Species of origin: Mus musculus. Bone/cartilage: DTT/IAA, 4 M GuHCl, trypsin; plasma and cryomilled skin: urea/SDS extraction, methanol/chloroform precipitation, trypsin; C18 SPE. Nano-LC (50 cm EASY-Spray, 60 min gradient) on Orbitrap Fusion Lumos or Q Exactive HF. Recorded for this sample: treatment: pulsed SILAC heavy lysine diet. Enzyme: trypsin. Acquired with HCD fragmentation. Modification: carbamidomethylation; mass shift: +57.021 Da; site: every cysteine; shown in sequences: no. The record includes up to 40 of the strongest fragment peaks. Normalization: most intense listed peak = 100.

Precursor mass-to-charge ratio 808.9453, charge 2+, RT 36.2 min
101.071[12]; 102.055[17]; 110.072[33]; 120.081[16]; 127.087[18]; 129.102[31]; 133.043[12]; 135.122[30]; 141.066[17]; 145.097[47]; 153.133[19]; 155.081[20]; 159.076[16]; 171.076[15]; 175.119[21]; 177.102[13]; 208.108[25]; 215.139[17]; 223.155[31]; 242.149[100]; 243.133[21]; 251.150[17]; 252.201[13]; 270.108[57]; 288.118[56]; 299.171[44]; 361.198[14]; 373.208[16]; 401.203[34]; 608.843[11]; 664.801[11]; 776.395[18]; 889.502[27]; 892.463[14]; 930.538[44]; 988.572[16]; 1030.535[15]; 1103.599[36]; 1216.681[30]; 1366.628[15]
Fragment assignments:
| m/z | ion |
|---|---|
| 153.13 | y1 |
| 252.20 | y2 |
| 889.50 | y8 |
| 988.57 | y9 |
| 1103.60 | y10 |
| 1216.68 | y11 |
| 608.84 | y11^2+ |
| 159.08 | b2 |
| 288.12 | b3 |
| 401.20 | b4 |
| 135.12 | y1-H2O |
| 141.07 | b2-H2O |
| 270.11 | b3-H2O |
| 373.21 | a4 |
| 102.06 | E immonium |
Best match: ASEIIDVSSK[Label:13C(6)]AEEVK[Label:13C(6)], probability 99%
Modified residues: a heavy SILAC label on K10 and a heavy SILAC label on K15; Calculated mass: 1615.8707 Da; Matched intensity: 39%; Backbone bonds with an ion: 8 of 14; Source protein: Titin (Ttn, A2ASS6); Location: 9912-9926